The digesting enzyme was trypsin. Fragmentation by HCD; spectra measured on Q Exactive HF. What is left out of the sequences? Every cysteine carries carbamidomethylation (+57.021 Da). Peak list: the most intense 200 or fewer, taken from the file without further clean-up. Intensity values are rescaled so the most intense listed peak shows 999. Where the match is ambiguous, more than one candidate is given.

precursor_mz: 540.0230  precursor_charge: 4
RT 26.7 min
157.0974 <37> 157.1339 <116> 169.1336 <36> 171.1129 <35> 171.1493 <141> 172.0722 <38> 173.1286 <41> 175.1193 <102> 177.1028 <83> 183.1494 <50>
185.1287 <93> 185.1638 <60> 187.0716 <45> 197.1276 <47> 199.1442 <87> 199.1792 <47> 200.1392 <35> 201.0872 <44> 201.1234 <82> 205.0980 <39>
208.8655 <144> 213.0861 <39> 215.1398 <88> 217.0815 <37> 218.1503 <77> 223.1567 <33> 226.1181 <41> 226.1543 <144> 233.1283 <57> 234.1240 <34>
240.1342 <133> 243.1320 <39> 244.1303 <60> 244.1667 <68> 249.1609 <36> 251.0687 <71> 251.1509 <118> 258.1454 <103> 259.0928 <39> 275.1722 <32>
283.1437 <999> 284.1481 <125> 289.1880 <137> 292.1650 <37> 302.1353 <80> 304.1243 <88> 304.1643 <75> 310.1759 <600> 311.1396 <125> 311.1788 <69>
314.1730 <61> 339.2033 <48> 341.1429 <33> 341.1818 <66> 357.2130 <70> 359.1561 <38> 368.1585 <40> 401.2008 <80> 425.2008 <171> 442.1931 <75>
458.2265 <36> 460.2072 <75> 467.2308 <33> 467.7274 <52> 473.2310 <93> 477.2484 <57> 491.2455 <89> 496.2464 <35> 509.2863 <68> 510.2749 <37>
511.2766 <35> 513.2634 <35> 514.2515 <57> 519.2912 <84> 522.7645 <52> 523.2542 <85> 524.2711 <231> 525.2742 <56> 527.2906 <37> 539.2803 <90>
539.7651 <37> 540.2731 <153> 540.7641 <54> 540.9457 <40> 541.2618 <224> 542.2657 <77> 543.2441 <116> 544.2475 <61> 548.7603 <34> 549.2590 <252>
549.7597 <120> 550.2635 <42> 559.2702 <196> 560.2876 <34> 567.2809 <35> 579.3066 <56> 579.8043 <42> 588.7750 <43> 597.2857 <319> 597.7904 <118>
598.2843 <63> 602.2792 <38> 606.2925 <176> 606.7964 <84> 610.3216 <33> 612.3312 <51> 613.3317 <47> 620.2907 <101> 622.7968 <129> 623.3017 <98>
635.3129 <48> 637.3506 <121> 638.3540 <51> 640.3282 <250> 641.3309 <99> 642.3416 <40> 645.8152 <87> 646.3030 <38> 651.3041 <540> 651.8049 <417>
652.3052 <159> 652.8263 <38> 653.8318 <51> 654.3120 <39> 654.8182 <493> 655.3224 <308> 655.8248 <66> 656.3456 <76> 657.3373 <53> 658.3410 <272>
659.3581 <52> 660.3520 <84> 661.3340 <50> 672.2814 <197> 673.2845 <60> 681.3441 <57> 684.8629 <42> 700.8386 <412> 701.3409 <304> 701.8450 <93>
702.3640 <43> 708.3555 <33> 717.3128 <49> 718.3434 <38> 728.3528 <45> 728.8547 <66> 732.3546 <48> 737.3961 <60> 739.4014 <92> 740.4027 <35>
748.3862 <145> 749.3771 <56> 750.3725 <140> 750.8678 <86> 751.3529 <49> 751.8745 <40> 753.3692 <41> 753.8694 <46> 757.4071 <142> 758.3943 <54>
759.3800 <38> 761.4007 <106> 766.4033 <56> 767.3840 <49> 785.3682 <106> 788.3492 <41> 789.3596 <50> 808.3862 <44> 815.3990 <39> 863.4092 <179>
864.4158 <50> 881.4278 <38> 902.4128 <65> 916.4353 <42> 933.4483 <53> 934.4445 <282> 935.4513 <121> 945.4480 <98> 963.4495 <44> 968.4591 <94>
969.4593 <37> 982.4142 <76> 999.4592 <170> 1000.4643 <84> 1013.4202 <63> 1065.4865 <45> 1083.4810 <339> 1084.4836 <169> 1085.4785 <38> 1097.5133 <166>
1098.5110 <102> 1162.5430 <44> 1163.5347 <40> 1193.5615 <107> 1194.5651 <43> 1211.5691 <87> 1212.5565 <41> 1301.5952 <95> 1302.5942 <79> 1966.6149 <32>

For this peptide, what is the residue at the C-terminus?
Lysine, written K.

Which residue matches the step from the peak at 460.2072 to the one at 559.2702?
The spacing of 99.0630 matches valine (V), whose residue mass is 99.0684.

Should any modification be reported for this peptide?
No reportable modification.

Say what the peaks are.
y2-H2O 200.1392, y2-NH3 201.1234, y2 218.1503, b2-H2O 240.1342, b2 258.1454, y3 289.1880, y6-NH3++ 302.1353, internal VGF 304.1643, internal DVV 314.1730, internal GFY 368.1585, internal SDVV 401.2008, b4-H2O 442.1931, b4 460.2072, internal VGFY 467.2308, y9++ 467.7274, y5-H2O 473.2310, y5 491.2455, b14+++ 513.2634, y10++ 549.2590, y10++ isotope 549.7597, y10++ 2nd isotope 550.2635, b5 559.2702, y6-H2O 602.2792, y6 620.2907, y11++ 622.7968, y11++ isotope 623.3017, b6-H2O 640.3282, b6-H2O isotope 641.3309, y12++ 651.3041, y12++ isotope 651.8049, y12++ 2nd isotope 652.3052, b6 658.3410, y13++ 700.8386, y13++ isotope 701.3409, y13++ 2nd isotope 701.8450, b7-H2O 739.4014, b7-H2O isotope 740.4027, y7 748.3862, y14++ 750.3725, y14++ isotope 750.8678, b7 757.4071, y8 863.4092, y8 isotope 864.4158, y9-H2O 916.4353, y9 934.4445, y9 isotope 935.4513, y10 1097.5133, y10 isotope 1098.5110, y12 1301.5952, y12 isotope 1302.5942

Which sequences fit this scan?
EKSDVVVVGFYADKESDAAK
Assignment confidence: secure
Not ruled out: none in contention